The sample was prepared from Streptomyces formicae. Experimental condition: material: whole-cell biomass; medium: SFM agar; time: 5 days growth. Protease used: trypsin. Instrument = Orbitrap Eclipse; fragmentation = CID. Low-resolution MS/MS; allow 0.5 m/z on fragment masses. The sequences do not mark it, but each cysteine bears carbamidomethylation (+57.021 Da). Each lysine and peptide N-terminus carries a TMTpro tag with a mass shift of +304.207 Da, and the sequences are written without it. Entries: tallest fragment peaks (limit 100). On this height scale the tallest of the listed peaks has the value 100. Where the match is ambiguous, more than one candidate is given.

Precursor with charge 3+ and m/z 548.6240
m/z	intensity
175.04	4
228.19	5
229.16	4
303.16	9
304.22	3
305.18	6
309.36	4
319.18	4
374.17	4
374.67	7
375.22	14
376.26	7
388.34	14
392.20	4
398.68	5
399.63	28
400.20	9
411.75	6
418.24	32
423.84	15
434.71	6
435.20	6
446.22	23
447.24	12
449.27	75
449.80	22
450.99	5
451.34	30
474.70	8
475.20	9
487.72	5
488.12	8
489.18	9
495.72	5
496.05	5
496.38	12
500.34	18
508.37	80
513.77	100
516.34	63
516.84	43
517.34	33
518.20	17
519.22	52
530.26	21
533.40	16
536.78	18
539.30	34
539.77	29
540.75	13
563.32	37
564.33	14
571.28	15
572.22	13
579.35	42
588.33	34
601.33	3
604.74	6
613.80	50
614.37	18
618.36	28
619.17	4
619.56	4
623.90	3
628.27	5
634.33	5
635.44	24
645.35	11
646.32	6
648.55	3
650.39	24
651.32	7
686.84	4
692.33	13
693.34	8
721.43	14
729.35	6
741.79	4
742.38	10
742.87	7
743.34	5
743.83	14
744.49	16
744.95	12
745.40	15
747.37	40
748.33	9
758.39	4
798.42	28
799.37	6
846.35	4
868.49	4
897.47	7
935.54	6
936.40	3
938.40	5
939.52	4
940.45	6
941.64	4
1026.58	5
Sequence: SATAYVEVTDQR, 99%
Mods: only the fixed ones
Mass error: +0.9 ppm
Explained intensity: 36%
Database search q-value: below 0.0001
Protein's organism: Streptomyces formicae
Residues whose order the peaks leave open: A2-A4, Q11-R12
Peak annotations: {"y2": 303.16, "y6^2": 374.17, "b1": 392.20, "y3-H2O": 400.20, "y3": 418.24, "y7^2": 423.84, "b6^2": 449.27, "y8-H2O^2": 496.38, "b7^2": 513.77, "y4": 519.22, "b8^2": 563.32, "y5-NH3": 601.33, "b9^2": 613.80, "y5": 618.36, "y5 13C": 619.17, "b4": 635.44, "y6-H2O": 729.35, "y6": 747.37, "y6 13C": 748.33, "b5": 798.42, "b5 13C": 799.37, "y7": 846.35, "b6": 897.47, "b7": 1026.58}